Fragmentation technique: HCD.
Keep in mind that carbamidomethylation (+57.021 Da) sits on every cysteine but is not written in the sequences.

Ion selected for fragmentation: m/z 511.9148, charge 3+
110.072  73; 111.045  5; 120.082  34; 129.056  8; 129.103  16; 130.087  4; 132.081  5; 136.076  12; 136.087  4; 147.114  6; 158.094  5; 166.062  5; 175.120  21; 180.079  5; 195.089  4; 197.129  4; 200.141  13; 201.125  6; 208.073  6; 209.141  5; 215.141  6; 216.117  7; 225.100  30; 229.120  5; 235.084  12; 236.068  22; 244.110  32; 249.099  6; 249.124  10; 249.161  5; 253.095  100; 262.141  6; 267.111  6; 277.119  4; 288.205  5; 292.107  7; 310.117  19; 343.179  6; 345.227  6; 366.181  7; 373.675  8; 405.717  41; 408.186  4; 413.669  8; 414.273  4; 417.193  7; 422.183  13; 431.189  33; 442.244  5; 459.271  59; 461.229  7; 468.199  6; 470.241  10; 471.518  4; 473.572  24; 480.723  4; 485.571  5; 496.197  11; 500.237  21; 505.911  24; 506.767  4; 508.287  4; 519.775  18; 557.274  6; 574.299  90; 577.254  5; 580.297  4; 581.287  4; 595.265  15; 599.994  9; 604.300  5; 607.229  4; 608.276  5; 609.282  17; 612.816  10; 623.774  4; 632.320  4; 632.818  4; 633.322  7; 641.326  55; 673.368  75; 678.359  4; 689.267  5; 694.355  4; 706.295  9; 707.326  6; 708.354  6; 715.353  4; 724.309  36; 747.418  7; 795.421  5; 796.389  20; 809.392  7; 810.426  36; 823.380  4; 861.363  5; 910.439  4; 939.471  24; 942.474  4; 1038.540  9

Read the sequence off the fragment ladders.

Charge 3+ and m/z 511.9148 put the neutral mass of the precursor at 1532.723 Da.

In the y series, reading runs from the C-terminus and begins at water plus a proton (19.018):
y1 175.120: +156.102 = R
y2 288.205: +113.085 = L/I
y3 345.227: +57.022 = G
y4 459.271: +114.044 = N
y5 574.299: +115.028 = D
y6 673.368: +99.069 = V
y7 810.426: +137.058 = H
y8 939.471: +129.045 = E
y9 1038.540: +99.069 = V
Final y -> MH+: 495.19 = a gap that this step does not resolve

b series read N-terminus first; origin at a proton (1.007):
b2 253.095: +252.088 = a mass that would fit D + H
b3 310.117: +57.022 = G
b4 496.197: +186.080 = W
b5 595.265: +99.068 = V
b6 724.309: +129.044 = E
b7 861.363: +137.054 = H

Sequence with mass gaps: <gap 252.088>GWVEHVDNGLR. Any L could be I.

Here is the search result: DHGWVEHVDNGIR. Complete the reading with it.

252.088 Da is DH, whose residues add up to 252.086.
Calculated mass 1532.712 Da; observed 1532.723 Da.

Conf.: 99%
Peak labels:
H immonium 110.072
y1-NH3 158.094
y1 175.120
int. HG 195.089
int. VE-CO 201.125
a2 225.100
int. VE 229.120
b2-H2O 235.084
int. GW 244.110
int. EH-H2O 249.099
b2 253.095
int. EH 267.111
y2 288.205
b3-H2O 292.107
b3 310.117
int. GWV 343.179
y3 345.227
int. VEH 366.181
y7(2+) 405.717
b7-H2O(2+) 422.183
b7(2+) 431.189
y4-NH3 442.244
y4 459.271
y8-H2O(2+) 461.229
a4 468.199
y8(2+) 470.241
y12(3+) 473.572
b8(2+) 480.723
b4 496.197
parent-H2O(3+) 505.911
y9(2+) 519.775
y5-NH3 557.274
y5 574.299
b5-H2O 577.254
b5 595.265
y10-NH3(2+) 604.300
y10(2+) 612.816
b11(2+) 623.774
y11-H2O(2+) 632.320
y11-H2O(2+) iso1 632.818
y11(2+) 641.326
y6 673.368
b6-H2O 706.295
b6 724.309
y7 810.426
b7 861.363
y8 939.471
y9 1038.540